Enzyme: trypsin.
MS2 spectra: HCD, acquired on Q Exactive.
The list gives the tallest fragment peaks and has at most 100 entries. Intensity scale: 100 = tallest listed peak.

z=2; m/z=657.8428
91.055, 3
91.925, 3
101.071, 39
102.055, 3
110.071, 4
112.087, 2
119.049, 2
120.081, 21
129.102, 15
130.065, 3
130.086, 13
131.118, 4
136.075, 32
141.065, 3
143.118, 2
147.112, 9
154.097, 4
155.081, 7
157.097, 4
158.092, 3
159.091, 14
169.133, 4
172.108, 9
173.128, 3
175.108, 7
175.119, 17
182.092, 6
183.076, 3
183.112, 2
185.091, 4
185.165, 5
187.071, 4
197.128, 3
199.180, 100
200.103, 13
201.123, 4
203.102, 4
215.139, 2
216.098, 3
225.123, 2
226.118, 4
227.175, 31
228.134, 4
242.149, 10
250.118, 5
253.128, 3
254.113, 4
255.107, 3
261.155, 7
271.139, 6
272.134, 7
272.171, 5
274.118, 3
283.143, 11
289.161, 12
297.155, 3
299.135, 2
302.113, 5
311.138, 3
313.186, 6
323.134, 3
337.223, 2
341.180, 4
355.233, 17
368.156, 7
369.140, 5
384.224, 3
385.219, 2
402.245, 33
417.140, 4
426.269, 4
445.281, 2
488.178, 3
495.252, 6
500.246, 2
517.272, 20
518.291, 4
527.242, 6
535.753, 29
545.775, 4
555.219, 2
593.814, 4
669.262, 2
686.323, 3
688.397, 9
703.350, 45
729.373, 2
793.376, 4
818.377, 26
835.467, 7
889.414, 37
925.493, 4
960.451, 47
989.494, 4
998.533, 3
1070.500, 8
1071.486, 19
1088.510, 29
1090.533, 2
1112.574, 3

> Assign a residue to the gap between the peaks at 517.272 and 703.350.
Subtraction gives 186.078, which matches the residue mass of tryptophan (W) (186.079).

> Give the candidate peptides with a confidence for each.
LIQAADWDINR (confident, 99%)

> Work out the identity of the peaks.
175.12 -> y1, 289.16 -> y2, 402.25 -> y3, 517.27 -> y4, 703.35 -> y5, 818.38 -> y6, 889.41 -> y7, 960.45 -> y8, 1088.51 -> y9, 227.18 -> b2, 355.23 -> b3, 426.27 -> b4, 158.09 -> y1-NH3, 272.13 -> y2-NH3, 385.22 -> y3-NH3, 500.25 -> y4-NH3, 686.32 -> y5-NH3, 1070.50 -> y9-H2O, 1071.49 -> y9-NH3, 535.75 -> y9-H2O^2, 337.22 -> b3-H2O, 199.18 -> a2, 172.11 -> int. QA-CO, 187.07 -> int. AD, 200.10 -> int. QA, 228.13 -> int. IN, 242.15 -> int. IQ, 271.14 -> int. QAA, 274.12 -> int. DW-CO, 302.11 -> int. DW, 313.19 -> int. IQA, 384.22 -> int. IQAA, 417.14 -> int. DWD, 488.18 -> int. ADWD, 101.07 -> imm. Q, 112.09 -> imm. R-NH3, 159.09 -> imm. W

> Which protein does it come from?
ATP-dependent Clp protease ATP-binding subunit ClpX (clpX, B5Y8Q7, Coprothermobacter proteolyticus), residues 161 to 171.

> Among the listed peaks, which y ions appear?
y1, y2, y3, y4, y5, y6, y7, y8 and y9.